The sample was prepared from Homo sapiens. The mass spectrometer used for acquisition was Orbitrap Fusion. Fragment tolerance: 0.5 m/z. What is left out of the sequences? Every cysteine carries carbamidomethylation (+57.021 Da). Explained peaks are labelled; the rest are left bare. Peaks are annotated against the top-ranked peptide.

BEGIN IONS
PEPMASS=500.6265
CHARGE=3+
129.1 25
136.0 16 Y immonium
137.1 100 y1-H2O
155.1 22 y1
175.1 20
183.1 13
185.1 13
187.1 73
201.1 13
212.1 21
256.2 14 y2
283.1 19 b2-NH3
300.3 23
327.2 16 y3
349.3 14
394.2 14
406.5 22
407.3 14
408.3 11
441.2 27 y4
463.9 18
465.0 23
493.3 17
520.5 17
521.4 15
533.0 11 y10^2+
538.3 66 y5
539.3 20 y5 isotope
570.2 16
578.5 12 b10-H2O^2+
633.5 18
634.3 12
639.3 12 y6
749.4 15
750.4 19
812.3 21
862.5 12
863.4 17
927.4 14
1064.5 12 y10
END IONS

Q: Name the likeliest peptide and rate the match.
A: K(+8.01)YK(+8.01)PLNTTPNATK(+8.01)
How sure: 0.99

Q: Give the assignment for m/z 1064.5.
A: The m/z 1064.5 peak is y10, meaning the last 10 residues (PLNTTPNATK), charge 1+.